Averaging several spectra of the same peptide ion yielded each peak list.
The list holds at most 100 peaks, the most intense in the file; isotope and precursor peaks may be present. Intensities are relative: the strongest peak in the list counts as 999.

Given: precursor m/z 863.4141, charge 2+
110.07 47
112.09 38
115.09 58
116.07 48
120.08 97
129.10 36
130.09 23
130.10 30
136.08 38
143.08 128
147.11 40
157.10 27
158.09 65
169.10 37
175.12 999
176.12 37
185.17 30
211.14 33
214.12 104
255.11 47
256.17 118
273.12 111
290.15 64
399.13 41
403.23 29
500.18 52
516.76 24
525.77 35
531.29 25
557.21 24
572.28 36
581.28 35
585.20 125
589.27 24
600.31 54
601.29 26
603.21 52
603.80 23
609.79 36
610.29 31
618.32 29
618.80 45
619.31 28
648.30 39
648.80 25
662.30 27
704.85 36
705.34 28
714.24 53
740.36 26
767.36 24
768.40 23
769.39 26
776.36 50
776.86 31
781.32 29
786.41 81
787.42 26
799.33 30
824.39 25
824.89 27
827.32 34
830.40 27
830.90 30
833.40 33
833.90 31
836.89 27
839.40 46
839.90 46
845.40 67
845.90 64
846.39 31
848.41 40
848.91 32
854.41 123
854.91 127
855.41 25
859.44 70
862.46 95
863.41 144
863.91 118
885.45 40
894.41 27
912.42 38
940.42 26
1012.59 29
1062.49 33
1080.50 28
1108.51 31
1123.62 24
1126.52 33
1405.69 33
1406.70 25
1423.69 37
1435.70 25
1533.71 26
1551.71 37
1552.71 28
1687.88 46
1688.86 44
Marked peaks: 175.12 = y1, 290.15 = y2, 403.23 = y3, 531.29 = y4, 618.32 = y5, 786.41 = y7, 1012.59 = y9, 143.08 = b2, 214.12 = b3, 585.20 = b6, 714.24 = b7, 827.32 = b8, 940.42 = b9, 1108.51 = b11, 1551.71 = b15, 158.09 = y1-NH3, 273.12 = y2-NH3, 600.31 = y5-H2O, 601.29 = y5-NH3, 768.40 = y7-H2O, 769.39 = y7-NH3, 1123.62 = y10-H2O, 1533.71 = b15-H2O, 115.09 = a2, 557.21 = a6, 799.33 = a8, 912.42 = a9, 1080.50 = a11, 854.41 = precursor-H2O 2+, 863.41 = precursor 2+, 169.10 = internal PA, 211.14 = internal IP, 112.09 = imm R-NH3, 120.08 = imm F, 176.12 = y1 13C, 787.42 = y7 13C, 854.91 = precursor-H2O 2+ 13C, 855.41 = precursor-H2O 2+ 13C2, 863.91 = precursor 2+ 13C, 1552.71 = b15 13C
First choice: AAAFEGELIPASQIDR with a potassium ion in place of a proton (+37.956 Da); the site is not settled [0.99]

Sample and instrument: Organism: Escherichia coli. Fragmentation technique: HCD.